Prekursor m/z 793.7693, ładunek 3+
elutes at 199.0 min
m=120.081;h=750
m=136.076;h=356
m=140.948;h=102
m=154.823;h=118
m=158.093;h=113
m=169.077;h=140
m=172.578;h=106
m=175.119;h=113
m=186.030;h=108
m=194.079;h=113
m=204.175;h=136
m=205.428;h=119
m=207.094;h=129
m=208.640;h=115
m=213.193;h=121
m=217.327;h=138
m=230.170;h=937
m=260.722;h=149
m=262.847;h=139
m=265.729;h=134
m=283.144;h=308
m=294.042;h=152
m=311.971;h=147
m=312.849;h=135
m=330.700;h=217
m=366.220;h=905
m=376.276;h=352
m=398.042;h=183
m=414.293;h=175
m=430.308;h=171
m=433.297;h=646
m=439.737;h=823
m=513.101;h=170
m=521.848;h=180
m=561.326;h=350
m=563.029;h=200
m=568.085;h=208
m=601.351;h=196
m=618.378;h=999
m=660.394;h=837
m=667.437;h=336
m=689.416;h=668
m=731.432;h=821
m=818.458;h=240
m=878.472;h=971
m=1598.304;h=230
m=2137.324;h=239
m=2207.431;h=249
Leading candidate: (+229.16)-LAM(+15.99)VAM(+15.99)LIFYFEAGQGK(+229.16) (confidence 99%)
Formula: C105[13C]8H177N21[15N]2O28S2 | Calculated mass: 2378.2784 Da | Explained intensity: 57% | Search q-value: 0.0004 | Precursor neutral mass: 2378.286 Da | Order not fixed by the main ion series: L1-A2, L7-F11, G14-Q15
Fragment annotation: 120.081: imm(F) | 136.076: imm(Y) | 208.640: y2-NH3^2 | 230.170: tag ion | 376.276: y1 | 414.293: b2 | 433.297: y2 | 561.326: b3 | 601.351: y4-NH3 | 618.378: y4 | 660.394: b4 | 667.437: b5-CH4SO | 689.416: y5 | 731.432: b5 | 818.458: y6 | 878.472: b6

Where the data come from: Sample species: Arabidopsis thaliana. The study asks how the thylakoid kinase STN7 affects leaf senescence in Arabidopsis. Thylakoid membrane proteomes and phosphoproteomes from wild type and stn7 mutant leaves across senescence were compared using 6-plex TMT labelling, with all conditions mixed in each run. The proteins underwent trypsin digestion. Run on Q Exactive.